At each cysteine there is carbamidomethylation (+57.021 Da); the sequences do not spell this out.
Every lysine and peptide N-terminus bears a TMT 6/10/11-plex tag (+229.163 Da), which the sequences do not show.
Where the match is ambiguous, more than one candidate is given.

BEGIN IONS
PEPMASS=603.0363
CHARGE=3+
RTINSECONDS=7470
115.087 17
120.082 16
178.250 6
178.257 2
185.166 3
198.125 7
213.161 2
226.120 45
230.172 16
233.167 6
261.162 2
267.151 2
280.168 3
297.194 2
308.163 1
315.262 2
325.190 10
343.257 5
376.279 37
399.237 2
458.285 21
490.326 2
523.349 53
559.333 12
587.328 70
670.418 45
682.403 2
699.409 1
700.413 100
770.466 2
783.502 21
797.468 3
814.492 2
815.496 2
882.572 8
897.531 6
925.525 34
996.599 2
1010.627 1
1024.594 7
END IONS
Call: LDEIPQVLFFK
How sure: confident
Close rivals: nothing close
Mods: only the fixed ones; Calculated monoisotopic mass: 1806.0697 Da; Precursor error: +9.6 ppm; Matched intensity: 92%; Source protein: Thioredoxin domain protein (Dhaf_0850, B8FX27); Observed mass: 1806.087 Da; Order not shown by the fragments: none
Explained peaks:
imm F: 120.08
VL-CO internal: 185.17
PQ-CO internal: 198.13
VL internal: 213.16
PQ internal: 226.12
whole tag: 230.17
LF-CO internal: 233.17
LF internal: 261.16
a1: 315.26
PQV internal: 325.19
b1: 343.26
y1: 376.28
b2: 458.29
y2: 523.35
a3: 559.33
b3: 587.33
y3: 670.42
b4-H2O: 682.40
b4: 700.41
y4: 783.50
b5: 797.47
y5: 882.57
a6: 897.53
b6: 925.53
a7: 996.60
y6: 1010.63
b7: 1024.59

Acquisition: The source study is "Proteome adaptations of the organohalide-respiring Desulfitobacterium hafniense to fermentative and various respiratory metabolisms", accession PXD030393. Sample organism: Desulfitobacterium hafniense DCB-2. The sample: strain: DCB-2; material: cells; extract: OFF-Gel peptide fraction; fraction: 02. The protease here was trypsin. Fragmentation: HCD; instrument: Orbitrap Fusion Lumos.